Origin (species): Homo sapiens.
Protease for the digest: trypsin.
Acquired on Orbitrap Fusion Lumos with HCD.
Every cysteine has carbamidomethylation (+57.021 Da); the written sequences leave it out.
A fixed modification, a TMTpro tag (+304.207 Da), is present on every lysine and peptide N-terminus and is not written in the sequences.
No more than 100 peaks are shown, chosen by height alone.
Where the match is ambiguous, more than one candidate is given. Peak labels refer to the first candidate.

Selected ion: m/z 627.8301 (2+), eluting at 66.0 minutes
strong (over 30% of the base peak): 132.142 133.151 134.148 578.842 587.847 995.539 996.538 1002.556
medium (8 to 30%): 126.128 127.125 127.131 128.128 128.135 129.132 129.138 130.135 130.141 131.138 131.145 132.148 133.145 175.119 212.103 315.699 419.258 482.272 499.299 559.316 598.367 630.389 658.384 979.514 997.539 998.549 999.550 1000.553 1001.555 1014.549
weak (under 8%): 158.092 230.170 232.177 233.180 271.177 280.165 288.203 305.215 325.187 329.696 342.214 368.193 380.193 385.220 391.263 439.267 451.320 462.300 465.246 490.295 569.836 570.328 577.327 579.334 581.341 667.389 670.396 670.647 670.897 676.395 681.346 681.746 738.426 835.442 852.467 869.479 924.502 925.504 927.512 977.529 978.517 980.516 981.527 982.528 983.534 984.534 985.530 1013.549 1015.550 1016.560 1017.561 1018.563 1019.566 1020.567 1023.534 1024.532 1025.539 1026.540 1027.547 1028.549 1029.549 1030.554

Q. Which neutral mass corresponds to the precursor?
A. (m/z − 1.00728) × 2 = 1253.646 Da.

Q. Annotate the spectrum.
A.
* 175.119 = y(1) +R
* 288.203 = y(2) +L
* 499.299 = y(4) +PN
* 598.367 = y(5) +V
* 419.258 = b(1) +N
* 490.295 = b(2) +A
* 158.092 = y(1)-NH3
* 271.177 = y(2)-NH3
* 385.220 = y(3)-NH3
* 482.272 = y(4)-NH3
* 581.341 = y(5)-NH3
* 667.389 = y(6)-H3PO4
* 738.426 = y(7)-H3PO4
* 559.316 = b(3)-H3PO4
* 658.384 = b(4)-H3PO4
* 869.479 = b(6)-H3PO4
* 391.263 = a(1)
* 462.300 = a(2)
* 578.842 = p-H3PO4(2+)
* 325.187 = int PNL
* 305.215 = cleaved tag
* 126.128 = reporter ion
* 127.125 = reporter ion
* 127.131 = reporter ion
* 128.128 = reporter ion
* 128.135 = reporter ion
* 129.132 = reporter ion
* 129.138 = reporter ion
* 130.135 = reporter ion
* 130.141 = reporter ion
* 131.138 = reporter ion
* 131.145 = reporter ion
* 132.142 = reporter ion
* 132.148 = reporter ion
* 133.145 = reporter ion
* 133.151 = reporter ion
* 134.148 = reporter ion

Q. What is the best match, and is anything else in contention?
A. NAS[Phospho]VPNLR (prob. 99%)

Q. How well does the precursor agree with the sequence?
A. Calculation gives m/z 627.8300, hence an error of +0.2 ppm.

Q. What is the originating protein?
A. Mitochondrial fission regulator 1-like (MTFR1L, Q9H019), residues 101 to 108.

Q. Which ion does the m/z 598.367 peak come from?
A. m/z 598.367: y(5), the last 5 residues (VPNLR), charge 1+.

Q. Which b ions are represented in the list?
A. b1 and b2.